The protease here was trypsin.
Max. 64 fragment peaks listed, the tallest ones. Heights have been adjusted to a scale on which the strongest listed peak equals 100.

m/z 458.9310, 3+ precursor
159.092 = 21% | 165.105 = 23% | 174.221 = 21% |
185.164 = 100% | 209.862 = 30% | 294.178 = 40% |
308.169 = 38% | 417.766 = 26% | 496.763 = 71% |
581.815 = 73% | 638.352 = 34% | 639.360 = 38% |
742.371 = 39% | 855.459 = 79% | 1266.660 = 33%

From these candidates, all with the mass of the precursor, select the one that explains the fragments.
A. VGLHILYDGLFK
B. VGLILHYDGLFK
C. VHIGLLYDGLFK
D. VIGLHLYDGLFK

(D)
Tally of matched b and y ions: 4 for A, 4 for B, 4 for C and 6 for D.

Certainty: 99%
Peaks accounted for:
m/z 294.18: y2
m/z 742.37: y6
m/z 855.46: y7
m/z 496.76: y8 2+
m/z 581.82: y10 2+
m/z 638.35: y11 2+
m/z 185.16: a2
m/z 308.17: int. GLH